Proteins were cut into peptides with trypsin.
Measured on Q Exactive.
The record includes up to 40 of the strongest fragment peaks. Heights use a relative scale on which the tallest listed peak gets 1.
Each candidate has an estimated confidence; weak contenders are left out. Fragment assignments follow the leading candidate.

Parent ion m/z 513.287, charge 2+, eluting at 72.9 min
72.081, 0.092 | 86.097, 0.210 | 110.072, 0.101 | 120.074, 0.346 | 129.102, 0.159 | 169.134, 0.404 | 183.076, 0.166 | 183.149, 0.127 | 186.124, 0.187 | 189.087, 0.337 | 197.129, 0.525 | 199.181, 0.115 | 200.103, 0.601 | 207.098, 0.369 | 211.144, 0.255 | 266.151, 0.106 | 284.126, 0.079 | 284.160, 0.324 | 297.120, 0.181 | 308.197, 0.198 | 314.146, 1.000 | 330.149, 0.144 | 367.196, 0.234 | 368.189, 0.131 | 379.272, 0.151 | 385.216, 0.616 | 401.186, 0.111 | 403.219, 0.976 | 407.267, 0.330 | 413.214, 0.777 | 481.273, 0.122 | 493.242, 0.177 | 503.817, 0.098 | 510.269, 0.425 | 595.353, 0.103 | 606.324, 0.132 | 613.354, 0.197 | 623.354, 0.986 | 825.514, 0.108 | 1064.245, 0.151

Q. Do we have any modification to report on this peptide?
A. No modification to report.

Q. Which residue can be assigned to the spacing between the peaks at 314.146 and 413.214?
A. Gap: 99.068 | Match: valine (V) | Residue mass: 99.068

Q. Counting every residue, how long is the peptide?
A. 10 residues long.

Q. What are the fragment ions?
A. 207.10 -> y2 +ST | 403.22 -> y4 +PV | 613.35 -> y6 +PL | 200.10 -> b2 +AQ | 314.15 -> b3 +N | 413.21 -> b4 +V | 510.27 -> b5 +P | 623.35 -> b6 +L | 189.09 -> y2-H2O | 183.08 -> b2-NH3 | 297.12 -> b3-NH3 | 493.24 -> b5-NH3 | 606.32 -> b6-NH3 | 595.35 -> a6 | 169.13 -> int. VP-CO | 183.15 -> int. PL-CO | 197.13 -> int. VP | 211.14 -> int. PL | 266.15 -> int. PVS-H2O | 284.16 -> int. PVS | 308.20 -> int. PLP | 407.27 -> int. VPLP | 72.08 -> V immonium | 86.10 -> L/I immonium

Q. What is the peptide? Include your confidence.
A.
* AQNVPLPVST - confident

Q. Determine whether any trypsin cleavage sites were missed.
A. None present.

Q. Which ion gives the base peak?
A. The signal at m/z 314.146 corresponds to b3, namely the first 3 residues (AQN), charge 1+.

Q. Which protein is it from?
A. Alpha-2-HS-glycoprotein (Ahsg, P29699), residues 188 to 197.